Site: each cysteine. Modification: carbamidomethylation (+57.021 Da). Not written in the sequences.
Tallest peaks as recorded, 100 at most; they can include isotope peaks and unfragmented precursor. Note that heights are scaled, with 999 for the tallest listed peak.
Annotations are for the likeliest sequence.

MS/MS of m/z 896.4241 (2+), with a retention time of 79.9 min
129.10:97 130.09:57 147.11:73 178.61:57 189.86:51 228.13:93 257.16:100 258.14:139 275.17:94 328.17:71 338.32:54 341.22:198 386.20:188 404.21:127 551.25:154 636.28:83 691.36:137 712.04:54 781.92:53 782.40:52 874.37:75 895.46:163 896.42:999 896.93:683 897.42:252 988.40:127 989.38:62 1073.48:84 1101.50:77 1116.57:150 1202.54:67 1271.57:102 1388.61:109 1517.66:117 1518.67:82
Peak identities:
* 147.11 = y1
* 275.17 = y2
* 404.21 = y3
* 691.36 = y6
* 874.37 = b7
* 988.40 = b8
* 1101.50 = b9
* 1202.54 = b10
* 1388.61 = b12
* 1517.66 = b13
* 129.10 = y1-H2O
* 130.09 = y1-NH3
* 257.16 = y2-H2O
* 258.14 = y2-NH3
* 386.20 = y3-H2O
* 1271.57 = b11-H2O
* 896.42 = prec(2+)
* 228.13 = NI internal
* 896.93 = prec(2+) iso1
* 897.42 = prec(2+) iso2
* 1518.67 = b13 iso1
Peptide call: M[Oxidation]LICCPT[Dehydrated]NITSVEQK - about even

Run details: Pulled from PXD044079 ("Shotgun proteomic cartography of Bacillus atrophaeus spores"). This one is from Bacillus atrophaeus ATCC 9372. The sample: strain: ATCC 9372; material: spores; extract: SDS-PAGE single band, trypsin digest. The peptides come from proteins digested with trypsin. Tandem mass spectra were obtained on Q Exactive HF.